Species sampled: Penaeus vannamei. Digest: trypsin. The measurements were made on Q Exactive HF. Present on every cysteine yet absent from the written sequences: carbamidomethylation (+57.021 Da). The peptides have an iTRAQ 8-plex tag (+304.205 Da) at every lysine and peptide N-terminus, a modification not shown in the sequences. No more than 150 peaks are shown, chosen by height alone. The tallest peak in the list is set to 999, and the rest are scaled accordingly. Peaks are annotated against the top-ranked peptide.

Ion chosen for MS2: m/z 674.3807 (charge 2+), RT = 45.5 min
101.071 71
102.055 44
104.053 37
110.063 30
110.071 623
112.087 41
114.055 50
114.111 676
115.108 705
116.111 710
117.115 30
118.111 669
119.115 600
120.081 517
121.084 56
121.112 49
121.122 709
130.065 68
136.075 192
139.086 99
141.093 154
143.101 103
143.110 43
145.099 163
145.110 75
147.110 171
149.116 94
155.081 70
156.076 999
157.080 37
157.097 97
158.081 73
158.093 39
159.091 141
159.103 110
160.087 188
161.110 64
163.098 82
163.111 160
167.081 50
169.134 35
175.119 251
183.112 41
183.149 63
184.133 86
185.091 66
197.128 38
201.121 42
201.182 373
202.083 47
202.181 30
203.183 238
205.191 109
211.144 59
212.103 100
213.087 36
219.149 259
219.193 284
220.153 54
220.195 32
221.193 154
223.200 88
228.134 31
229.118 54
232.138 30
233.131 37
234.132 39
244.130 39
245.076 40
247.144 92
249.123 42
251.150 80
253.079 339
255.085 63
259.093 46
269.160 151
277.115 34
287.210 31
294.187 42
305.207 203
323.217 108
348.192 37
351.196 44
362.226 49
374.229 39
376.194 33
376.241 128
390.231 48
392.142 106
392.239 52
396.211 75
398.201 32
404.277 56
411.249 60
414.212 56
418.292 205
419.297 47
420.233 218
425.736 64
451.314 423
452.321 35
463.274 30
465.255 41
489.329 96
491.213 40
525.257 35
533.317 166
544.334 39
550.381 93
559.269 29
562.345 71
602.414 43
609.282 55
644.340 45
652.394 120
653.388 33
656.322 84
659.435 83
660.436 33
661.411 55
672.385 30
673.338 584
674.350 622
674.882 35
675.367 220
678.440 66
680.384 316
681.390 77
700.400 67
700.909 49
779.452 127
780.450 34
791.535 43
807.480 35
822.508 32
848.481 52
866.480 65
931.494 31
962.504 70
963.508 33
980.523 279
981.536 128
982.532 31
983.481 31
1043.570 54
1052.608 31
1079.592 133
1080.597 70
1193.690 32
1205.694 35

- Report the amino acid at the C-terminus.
  The residue is histidine (H).

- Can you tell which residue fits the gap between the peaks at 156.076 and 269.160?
  It works out to 113.084, which fits leucine or isoleucine (L/I) (residue mass 113.084).

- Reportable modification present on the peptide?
  Nope.

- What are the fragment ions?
  156.076 -> y1 +H, 269.160 -> y2 +I, 420.233 -> b1 +D, 533.317 -> b2 +L, 680.384 -> b3 +F, 779.452 -> b4 +V, 866.480 -> b5 +S, 980.523 -> b6 +N, 1079.592 -> b7 +V, 251.150 -> y2-18, 392.239 -> a1, 652.394 -> a3, 110.071 -> H immonium, 305.207 -> whole tag, 114.111 -> reporter ion, 115.108 -> reporter ion, 116.111 -> reporter ion, 117.115 -> reporter ion, 118.111 -> reporter ion, 119.115 -> reporter ion, 121.112 -> reporter ion, 121.122 -> reporter ion, 157.080 -> y1 isotope, 681.390 -> b3 isotope, 780.450 -> b4 isotope, 1080.597 -> b7 isotope

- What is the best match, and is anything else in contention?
  DLFVSNVIH
How sure: confident

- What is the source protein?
  Serpin 3 (A0A0A0U6U7), residues 342 to 350 (other genes whose proteins hold it: 1).

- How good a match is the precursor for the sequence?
  Since the calculated m/z is 674.3823, the error works out to -2.4 ppm.